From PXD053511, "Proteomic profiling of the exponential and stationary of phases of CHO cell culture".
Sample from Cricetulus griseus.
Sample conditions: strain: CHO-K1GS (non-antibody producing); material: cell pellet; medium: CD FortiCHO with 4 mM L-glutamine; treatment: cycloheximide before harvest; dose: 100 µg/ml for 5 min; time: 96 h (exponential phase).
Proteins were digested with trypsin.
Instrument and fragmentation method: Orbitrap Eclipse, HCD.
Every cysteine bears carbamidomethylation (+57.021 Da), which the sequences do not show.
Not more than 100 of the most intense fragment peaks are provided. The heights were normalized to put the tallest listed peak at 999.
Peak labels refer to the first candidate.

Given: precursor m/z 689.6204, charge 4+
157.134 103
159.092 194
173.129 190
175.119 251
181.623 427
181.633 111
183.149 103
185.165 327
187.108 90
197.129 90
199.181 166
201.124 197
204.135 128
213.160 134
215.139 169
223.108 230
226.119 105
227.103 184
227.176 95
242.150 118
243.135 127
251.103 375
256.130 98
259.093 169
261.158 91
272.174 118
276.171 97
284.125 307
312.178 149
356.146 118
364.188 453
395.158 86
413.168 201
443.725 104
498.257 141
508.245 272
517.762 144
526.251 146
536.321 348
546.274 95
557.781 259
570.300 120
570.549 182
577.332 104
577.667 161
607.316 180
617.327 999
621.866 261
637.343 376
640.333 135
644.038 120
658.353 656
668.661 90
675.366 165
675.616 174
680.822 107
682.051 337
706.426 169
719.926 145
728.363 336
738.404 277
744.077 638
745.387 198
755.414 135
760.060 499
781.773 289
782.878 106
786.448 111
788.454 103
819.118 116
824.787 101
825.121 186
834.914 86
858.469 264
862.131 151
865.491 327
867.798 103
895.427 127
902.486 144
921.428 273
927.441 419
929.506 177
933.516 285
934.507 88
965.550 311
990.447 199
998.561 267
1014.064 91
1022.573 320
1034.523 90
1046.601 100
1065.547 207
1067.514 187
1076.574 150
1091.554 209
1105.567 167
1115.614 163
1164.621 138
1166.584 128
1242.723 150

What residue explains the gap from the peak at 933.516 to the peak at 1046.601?
That is a gap of 113.085, so it matches leucine or isoleucine (L/I) (residue mass 113.084).

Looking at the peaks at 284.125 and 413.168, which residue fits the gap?
Delta = 129.043; match: glutamate (E) (residue mass 129.043).

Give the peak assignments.
W immonium = 159.092, a3 = 256.130, y2 = 261.158, b3 = 284.125, int. PEE = 356.146, b4-18 = 395.158, b4 = 413.168, a5 = 498.257, b5-18 = 508.245, b5 = 526.251, y16^3 = 577.332, y16^3 M+1 = 577.667, y11^2 = 621.866, y18^3 = 644.038, y6 = 658.353, y24^4 = 675.366, y24^4 M+1 = 675.616, y19^3 = 682.051, y13^2 = 719.926, y20^3 = 744.077, y21^3 = 781.773, y7 = 786.448, y14^2 = 788.454, y22^3 = 824.787, y22^3 M+1 = 825.121, y16^2 = 865.491, y23^3 = 867.798, y8 = 933.516, y18^2 = 965.550, y19-17^2 = 1014.064, y19^2 = 1022.573, y9 = 1046.601, y20^2 = 1115.614, y11 = 1242.723

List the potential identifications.
GPEELWNSLGPHPVPVIFKPQTANK (near certain)